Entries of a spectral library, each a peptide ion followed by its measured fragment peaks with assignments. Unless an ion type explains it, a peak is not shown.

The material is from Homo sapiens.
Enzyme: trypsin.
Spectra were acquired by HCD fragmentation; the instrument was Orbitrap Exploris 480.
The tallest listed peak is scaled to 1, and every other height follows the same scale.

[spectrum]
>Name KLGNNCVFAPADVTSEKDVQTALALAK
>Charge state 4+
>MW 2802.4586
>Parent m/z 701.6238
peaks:
120.081(1.00) = immonium F
129.102(0.73) = y1-H2O
130.086(0.12) = y1-NH3
141.102(0.22) = b3-H2O++
147.113(0.25) = y1
169.097(0.21) = int. AP
201.124(0.09) = y2-NH3
218.150(0.19) = y2
240.134(0.09) = int. APA
284.124(0.42) = int. PAD
331.234(0.11) = y3
383.195(0.12) = int. PADV
402.271(0.12) = y4
527.292(0.10) = b5
579.349(0.09) = y11++
619.669(0.22) = y18+++
630.299(0.25) = b6
729.371(0.50) = b7
737.907(0.32) = y14++
787.450(0.13) = y15++
844.956(0.32) = y16++
876.440(0.37) = b8
880.476(0.24) = y17++
920.491(0.10) = y18-NH3++
929.001(0.52) = y18++
947.476(0.55) = b9
964.512(0.12) = y19++
1029.592(0.18) = y10
1157.685(0.09) = y11
Estimated confidence: 99%